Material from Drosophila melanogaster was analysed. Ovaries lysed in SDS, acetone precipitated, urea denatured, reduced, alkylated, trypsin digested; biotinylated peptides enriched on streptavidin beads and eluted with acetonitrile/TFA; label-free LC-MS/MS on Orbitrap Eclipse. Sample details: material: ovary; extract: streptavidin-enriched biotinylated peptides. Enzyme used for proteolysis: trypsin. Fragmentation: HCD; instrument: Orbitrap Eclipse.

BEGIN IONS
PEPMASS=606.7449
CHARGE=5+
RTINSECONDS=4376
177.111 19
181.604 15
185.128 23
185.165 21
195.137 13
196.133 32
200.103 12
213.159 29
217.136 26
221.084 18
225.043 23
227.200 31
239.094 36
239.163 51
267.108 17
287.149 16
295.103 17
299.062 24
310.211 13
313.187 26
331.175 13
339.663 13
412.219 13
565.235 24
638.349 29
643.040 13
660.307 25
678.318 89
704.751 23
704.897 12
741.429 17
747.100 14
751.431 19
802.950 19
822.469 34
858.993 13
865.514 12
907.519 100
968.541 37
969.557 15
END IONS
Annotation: b2 267.11, int. PLV 310.21, int. LQA 313.19, b6++ 339.66, int. PSNI 412.22, b5 565.24, y17+++ 643.04, b6-H2O 660.31, b6 678.32, b13-H2O++ 704.90, y20+++ 747.10, y15++ 858.99, y16++ 907.52
Ranked matches:
- EHPSNILQALLPLVKPSRPVVVFSTC[Carbamidomethyl]K (0.90)
Formula: C138H229N37O37S | Calculated mass: 3028.6896 Da | Error: -0.5 ppm | Share of listed intensity explained: 37% | Bonds covered: 7 of 26 | From protein: tRNA (adenine(58)-N(1))-methyltransferase non-catalytic subunit TRM6 (Trmt6, Q8MS69) | Protein positions: 362-388 | Measured neutral mass: 3028.688 Da